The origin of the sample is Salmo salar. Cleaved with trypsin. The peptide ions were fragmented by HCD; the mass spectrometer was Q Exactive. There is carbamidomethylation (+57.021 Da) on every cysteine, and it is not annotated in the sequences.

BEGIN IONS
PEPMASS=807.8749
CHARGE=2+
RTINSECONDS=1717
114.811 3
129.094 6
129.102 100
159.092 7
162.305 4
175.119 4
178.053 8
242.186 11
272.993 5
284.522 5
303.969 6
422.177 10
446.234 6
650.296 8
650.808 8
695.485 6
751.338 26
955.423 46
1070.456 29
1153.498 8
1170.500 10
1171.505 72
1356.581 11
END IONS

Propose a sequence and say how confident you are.
1. SDLKTDGFSIESCR (confidence 0.99)

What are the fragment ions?
  175.119 y1
  242.186 int(LK)
  422.177 y3
  650.296 y11^2+
  751.338 y6
  955.423 y8
  1070.456 y9
  1153.498 y10-H2O
  1171.505 y10

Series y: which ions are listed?
y1, y3, y6, y8, y9, y10 and y11.

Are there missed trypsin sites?
n = 1; after K4.